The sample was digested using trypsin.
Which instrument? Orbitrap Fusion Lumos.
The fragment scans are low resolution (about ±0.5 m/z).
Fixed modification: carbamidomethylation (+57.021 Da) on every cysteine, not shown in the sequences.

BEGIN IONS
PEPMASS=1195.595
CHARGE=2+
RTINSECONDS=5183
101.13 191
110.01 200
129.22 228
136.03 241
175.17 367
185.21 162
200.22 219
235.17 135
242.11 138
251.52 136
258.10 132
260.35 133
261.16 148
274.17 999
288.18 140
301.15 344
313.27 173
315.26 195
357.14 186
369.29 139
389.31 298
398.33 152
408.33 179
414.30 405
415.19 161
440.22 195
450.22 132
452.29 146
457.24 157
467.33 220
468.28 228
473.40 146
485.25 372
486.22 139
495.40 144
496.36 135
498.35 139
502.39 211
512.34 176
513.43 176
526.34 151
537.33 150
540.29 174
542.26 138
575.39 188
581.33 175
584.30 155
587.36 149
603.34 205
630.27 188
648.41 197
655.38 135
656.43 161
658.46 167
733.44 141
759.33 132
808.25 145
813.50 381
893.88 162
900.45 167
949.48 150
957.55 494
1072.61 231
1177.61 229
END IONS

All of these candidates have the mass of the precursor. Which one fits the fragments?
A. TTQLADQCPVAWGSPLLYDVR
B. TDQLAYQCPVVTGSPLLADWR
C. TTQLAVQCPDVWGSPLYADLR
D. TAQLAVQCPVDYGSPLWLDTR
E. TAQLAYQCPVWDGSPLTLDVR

Answer: E
Matches (b and y ions) = 5 for A, 2 for B, 3 for C, 6 for D and 15 for E.

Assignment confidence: confident
Labelled peaks: 136.03 Y immonium; 175.17 y1; 274.17 y2; 301.15 b3; 389.31 y3; 414.30 b4; 415.19 b4 M+1; 457.24 a5; 467.33 b5-H2O; 468.28 b5-NH3; 485.25 b5; 486.22 b5 M+1; 502.39 y4; 603.34 y5; 648.41 b6; 759.33 b7-NH3; 813.50 y7; 900.45 y8; 957.55 y9; 1072.61 y10